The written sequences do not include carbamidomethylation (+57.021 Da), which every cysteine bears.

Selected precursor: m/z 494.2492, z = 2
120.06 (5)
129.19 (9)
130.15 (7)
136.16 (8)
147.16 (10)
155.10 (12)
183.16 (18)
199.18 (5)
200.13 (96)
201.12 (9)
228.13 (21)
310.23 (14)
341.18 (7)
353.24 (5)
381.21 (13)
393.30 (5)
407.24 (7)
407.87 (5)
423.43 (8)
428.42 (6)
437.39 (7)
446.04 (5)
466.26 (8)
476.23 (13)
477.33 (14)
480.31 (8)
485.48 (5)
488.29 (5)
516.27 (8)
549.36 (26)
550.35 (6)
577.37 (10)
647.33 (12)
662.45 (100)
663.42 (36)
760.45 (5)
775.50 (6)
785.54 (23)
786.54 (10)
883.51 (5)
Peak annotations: none made
Rank 1: none found
Neutral mass: 986.484 Da

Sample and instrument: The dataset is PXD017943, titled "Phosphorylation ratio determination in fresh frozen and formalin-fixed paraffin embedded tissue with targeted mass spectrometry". Species: Homo sapiens. Recorded for this sample: material: formalin-fixed paraffin-embedded brain tissue; clinical group: normal brain. The mass spectrometer was Orbitrap Fusion Lumos. The fragment scans are low resolution (about ±0.5 m/z).